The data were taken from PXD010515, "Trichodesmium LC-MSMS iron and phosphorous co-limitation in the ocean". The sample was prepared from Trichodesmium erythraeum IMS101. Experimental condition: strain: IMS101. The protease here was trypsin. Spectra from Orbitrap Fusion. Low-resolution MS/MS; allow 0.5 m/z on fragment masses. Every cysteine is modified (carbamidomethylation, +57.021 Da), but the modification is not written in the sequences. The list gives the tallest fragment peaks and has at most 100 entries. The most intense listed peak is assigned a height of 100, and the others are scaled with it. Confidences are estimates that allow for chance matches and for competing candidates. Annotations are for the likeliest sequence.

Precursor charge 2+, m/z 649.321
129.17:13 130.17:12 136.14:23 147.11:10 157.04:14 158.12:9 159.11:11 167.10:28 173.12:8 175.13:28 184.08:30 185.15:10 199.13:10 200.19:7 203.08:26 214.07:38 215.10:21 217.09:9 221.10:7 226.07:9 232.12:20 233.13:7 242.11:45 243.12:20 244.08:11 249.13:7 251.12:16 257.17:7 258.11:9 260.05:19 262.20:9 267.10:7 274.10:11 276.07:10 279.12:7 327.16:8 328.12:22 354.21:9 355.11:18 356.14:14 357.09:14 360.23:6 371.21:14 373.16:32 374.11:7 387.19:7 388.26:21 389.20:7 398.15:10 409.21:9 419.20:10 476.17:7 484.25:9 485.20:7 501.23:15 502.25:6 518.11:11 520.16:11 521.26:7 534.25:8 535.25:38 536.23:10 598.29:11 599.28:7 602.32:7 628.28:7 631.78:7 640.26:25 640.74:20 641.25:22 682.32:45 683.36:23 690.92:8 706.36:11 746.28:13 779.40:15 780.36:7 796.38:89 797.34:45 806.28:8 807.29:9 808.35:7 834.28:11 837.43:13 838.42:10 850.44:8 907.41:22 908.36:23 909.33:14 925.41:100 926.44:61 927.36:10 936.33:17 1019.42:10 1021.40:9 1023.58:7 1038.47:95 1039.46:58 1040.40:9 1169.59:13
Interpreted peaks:
mz,ion
175.13,y1
274.10,y2
388.26,y3
535.25,y4
682.32,y5
796.38,y6
925.41,y7
1038.47,y8
1169.59,y9
260.05,b2
373.16,b3
157.04,y1-H2O
257.17,y2-NH3
371.21,y3-NH3
779.40,y6-NH3
907.41,y7-H2O
908.36,y7-NH3
242.11,b2-H2O
355.11,b3-H2O
484.25,b4-H2O
598.29,b5-H2O
746.28,b6-NH3
232.12,a2
640.26,precursor-H2O++
374.11,b3 isotope
389.20,y3 isotope
536.23,y4 isotope
683.36,y5 isotope
780.36,y6-NH3 isotope
797.34,y6 isotope
909.33,y7-NH3 isotope
926.44,y7 isotope
1039.46,y8 isotope
Call: QMIENFFNVR (confidence 99%)
PTMs: none
Formula: C58H88N16O16S
Explained intensity: 55%
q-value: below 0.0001
Protein: DUF4351 domain-containing protein (Tery_3289, Q10ZC5)
Position in protein: 274-283
Taxon: Trichodesmium erythraeum
Observed mass: 1296.627 Da